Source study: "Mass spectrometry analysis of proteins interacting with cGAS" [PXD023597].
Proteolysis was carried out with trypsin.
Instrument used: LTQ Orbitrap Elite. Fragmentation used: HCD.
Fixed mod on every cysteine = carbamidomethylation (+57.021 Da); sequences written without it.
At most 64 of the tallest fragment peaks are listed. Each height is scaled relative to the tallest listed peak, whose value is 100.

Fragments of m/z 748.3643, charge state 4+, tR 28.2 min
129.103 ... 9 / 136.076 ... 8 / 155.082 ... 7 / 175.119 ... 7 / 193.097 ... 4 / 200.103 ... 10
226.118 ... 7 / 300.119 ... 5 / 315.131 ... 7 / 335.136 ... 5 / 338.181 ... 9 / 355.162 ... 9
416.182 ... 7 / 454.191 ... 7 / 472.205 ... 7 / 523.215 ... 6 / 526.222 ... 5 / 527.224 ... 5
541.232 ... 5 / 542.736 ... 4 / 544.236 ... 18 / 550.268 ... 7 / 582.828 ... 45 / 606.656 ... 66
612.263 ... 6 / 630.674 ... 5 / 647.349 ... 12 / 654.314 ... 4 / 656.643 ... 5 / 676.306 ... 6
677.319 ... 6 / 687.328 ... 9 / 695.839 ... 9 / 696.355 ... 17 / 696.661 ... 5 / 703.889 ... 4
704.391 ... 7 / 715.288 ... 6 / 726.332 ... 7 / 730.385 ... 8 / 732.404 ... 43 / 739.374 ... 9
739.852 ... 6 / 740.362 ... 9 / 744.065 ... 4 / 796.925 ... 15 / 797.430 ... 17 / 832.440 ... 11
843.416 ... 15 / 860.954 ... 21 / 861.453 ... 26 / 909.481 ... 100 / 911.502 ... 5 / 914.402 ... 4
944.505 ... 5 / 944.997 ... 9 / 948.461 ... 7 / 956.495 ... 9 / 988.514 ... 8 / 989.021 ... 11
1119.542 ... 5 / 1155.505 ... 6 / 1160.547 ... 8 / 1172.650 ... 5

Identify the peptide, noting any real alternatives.
AQDTQPSDATSAPGAEGLEPPAAREPALSR, very strong, 99%

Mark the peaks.
- 155.08: int. PG
- 175.12: y1
- 200.10: b2
- 226.12: int. QP
- 300.12: int. PSD
- 315.13: b3
- 355.16: int. PGAE
- 416.18: b4
- 472.21: int. PSDAT
- 526.22: b5-H2O
- 544.24: b5
- 582.83: y11²⁺
- 606.66: y18³⁺
- 647.35: y12²⁺
- 703.89: y13²⁺
- 704.39: y13²⁺ isotope
- 732.40: y14²⁺
- 796.93: y15²⁺
- 797.43: y15²⁺ isotope
- 832.44: y16²⁺
- 860.95: y17²⁺
- 861.45: y17²⁺ isotope
- 909.48: y18²⁺
- 945.00: y19²⁺
- 988.51: y20²⁺
- 989.02: y20²⁺ isotope
- 1155.51: b12-H2O